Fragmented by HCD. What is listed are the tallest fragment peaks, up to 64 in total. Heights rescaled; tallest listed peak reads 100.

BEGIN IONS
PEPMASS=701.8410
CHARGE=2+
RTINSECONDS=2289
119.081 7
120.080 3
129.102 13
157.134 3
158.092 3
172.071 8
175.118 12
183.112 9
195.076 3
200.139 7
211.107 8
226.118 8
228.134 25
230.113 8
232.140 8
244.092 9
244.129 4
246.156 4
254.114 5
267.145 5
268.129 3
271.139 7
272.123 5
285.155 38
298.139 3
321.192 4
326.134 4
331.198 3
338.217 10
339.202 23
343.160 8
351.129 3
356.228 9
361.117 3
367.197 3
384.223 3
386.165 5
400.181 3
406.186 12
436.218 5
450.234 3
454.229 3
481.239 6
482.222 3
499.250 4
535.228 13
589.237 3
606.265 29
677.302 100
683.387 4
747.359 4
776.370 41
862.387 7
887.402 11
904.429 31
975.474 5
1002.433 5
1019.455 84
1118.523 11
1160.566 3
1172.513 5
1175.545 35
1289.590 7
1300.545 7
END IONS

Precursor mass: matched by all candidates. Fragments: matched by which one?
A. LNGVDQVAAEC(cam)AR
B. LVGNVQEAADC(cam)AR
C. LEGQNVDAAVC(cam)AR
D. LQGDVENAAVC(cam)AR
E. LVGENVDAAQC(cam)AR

(A)
Series b and y, matched ions: 16 for A, 6 for B, 6 for C, 4 for D and 4 for E.

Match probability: 0.99
Ions assigned: y1-NH3 = 158.09; int. NG = 172.07; y1 = 175.12; a2 = 200.14; b2-NH3 = 211.11; b2 = 228.13; int. DQ = 244.09; y2 = 246.16; b3-H2O = 267.15; b3-NH3 = 268.13; int. NGV = 271.14; int. GVD = 272.12; b3 = 285.16; int. VDQ = 343.16; a4 = 356.23; int. AEC(cam) = 361.12; b4-NH3 = 367.20; b4 = 384.22; int. NGVD = 386.17; int. GVDQ = 400.18; y3 = 406.19; b5-H2O = 481.24; b5-NH3 = 482.22; b5 = 499.25; y4 = 535.23; y5-NH3 = 589.24; y5 = 606.27; y6 = 677.30; y7 = 776.37; y8-NH3 = 887.40; y8 = 904.43; y9-NH3 = 1002.43; y9 = 1019.46; y10 = 1118.52; y11 = 1175.55; y12 = 1289.59